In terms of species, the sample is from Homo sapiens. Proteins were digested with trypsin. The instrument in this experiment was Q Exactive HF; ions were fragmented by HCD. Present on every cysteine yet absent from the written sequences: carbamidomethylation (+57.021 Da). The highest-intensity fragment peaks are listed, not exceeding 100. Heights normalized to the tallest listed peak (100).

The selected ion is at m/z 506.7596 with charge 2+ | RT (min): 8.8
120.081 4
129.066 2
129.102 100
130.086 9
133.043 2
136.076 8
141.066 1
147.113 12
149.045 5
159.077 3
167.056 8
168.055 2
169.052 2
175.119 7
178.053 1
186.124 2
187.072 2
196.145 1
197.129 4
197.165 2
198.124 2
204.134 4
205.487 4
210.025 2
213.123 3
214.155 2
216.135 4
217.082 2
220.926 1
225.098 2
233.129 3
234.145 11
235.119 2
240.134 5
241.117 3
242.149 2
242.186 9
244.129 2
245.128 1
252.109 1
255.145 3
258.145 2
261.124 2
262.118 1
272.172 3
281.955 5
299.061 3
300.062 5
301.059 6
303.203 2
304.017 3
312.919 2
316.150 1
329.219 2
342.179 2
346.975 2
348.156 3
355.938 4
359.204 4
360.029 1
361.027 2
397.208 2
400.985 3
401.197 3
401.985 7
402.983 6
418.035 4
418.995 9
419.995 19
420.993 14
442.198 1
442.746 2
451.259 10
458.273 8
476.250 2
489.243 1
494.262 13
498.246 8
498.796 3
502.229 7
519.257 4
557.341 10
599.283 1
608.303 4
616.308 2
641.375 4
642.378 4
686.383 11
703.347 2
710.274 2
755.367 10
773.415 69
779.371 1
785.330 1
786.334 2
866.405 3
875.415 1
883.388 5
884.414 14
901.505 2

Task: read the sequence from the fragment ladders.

The neutral mass calculated from the precursor m/z 506.7596 and charge 2+ is 1011.505 Da.

The y ions, taken from the C-terminus, build up from water plus a proton (19.018):
y1 147.113: +128.095 = K
y2 234.145: +87.032 = S
y3 397.208: +163.063 = Y
y4 494.262: +97.054 = P
y5 608.303: +114.041 = N
y6 755.367: +147.064 = F
y7 884.414: +129.047 = E
MH+ minus the last y ion: 128.10 = K

b ladder as read from the N-terminus, with a proton (1.007) as the base:
b2 258.145: +257.138 = a mass that would fit E + K, or R + T
b4 519.257: +261.112 = a mass that would fit F + N
b5 616.308: +97.051 = P
b6 779.371: +163.063 = Y
b7 866.405: +87.034 = S
Mass difference, last b ion to MH+ minus H2O: 128.10 = K

Record: peptide KEFNPYSK, matched; mass 1011.503 Da, calculated.

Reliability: confident, 99%
Labelled peaks: [(120.081, "imm F"), (129.102, "y1-18"), (130.086, "y1-17"), (136.076, "imm Y"), (147.113, "y1"), (216.135, "y2-18"), (234.145, "y2"), (240.134, "b2-18"), (241.117, "b2-17"), (258.145, "b2"), (348.156, "internal PYS"), (397.208, "y3"), (476.250, "y4-18"), (494.262, "y4"), (498.246, "parent-17^2"), (502.229, "b4-17"), (519.257, "b4"), (599.283, "b5-17"), (608.303, "y5"), (616.308, "b5"), (755.367, "y6"), (779.371, "b6"), (866.405, "b7"), (884.414, "y7")]